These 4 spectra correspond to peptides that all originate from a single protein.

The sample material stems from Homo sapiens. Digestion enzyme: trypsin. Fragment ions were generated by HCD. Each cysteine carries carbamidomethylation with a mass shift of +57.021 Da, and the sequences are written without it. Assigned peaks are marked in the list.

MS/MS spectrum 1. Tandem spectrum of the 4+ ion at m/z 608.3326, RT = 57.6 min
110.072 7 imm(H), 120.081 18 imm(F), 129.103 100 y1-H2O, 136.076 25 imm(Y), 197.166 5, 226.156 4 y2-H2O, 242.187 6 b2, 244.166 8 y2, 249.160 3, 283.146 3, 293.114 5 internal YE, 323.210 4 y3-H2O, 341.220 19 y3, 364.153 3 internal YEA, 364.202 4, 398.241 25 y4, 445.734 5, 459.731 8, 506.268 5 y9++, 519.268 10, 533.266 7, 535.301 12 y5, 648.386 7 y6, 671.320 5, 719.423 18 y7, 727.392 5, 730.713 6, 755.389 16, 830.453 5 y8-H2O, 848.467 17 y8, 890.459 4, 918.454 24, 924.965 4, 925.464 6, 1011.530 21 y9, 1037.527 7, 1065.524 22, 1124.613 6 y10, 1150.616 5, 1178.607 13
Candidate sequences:
#1 IKPMVRDGVYFLYEALHGPPK 99%

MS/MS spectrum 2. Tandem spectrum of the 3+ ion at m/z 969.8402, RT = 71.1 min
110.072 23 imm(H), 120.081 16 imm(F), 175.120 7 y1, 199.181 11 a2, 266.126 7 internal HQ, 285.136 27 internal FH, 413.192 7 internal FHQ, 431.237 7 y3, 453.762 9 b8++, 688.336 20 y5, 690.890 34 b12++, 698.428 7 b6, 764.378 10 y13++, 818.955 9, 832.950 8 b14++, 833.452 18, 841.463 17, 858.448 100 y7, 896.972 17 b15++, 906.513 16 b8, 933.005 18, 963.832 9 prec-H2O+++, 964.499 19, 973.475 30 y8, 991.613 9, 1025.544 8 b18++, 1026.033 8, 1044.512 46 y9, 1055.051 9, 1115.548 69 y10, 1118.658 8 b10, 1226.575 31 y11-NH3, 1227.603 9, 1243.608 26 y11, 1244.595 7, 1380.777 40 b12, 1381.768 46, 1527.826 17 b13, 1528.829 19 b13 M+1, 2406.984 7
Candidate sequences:
#1 LIISDRAHIVFDFHQAADGIQEQQR 99%

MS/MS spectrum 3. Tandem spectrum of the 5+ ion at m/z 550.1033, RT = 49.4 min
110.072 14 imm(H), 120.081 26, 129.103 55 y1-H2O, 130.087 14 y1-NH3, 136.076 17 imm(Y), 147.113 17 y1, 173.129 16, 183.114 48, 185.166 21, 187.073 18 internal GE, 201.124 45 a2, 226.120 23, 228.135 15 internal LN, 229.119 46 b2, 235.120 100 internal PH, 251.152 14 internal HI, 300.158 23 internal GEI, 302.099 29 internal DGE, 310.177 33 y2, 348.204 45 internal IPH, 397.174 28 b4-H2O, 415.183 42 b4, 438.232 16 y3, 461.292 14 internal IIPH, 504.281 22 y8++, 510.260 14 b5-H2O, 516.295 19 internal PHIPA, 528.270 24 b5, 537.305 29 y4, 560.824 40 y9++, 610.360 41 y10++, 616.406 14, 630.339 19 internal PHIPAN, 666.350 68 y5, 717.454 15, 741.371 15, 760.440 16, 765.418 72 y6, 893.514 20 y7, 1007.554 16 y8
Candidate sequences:
#1 LDGEIIPHIPANQEVLNKVEVQYK 99%

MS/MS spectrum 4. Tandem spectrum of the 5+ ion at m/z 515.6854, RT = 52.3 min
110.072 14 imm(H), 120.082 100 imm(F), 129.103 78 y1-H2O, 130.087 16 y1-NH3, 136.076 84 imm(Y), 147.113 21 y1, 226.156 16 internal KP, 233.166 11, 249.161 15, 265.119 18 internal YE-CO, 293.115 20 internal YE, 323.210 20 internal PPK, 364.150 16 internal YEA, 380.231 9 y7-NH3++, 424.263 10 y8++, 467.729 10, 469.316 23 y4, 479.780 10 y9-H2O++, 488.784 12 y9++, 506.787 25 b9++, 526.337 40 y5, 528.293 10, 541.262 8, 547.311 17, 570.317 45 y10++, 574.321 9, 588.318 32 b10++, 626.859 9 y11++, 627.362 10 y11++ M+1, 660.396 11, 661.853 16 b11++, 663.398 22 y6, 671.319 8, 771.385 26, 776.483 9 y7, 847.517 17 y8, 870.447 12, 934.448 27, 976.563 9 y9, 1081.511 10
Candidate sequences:
#1 IKPM[Oxidation]VRDGVYFLYEALHGPPKK 99%

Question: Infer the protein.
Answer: Adenylosuccinate synthetase isozyme 2 (ADSS2, P30520).

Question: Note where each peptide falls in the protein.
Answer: LIISDRAHIVFDFHQAADGIQEQQR (127-151), IKPMVRDGVYFLYEALHGPPK (227-247), IKPMVRDGVYFLYEALHGPPKK (227-248), LDGEIIPHIPANQEVLNKVEVQYK (380-403).

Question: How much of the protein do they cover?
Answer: The coverage comes to 71 of 456 residues, or 16%.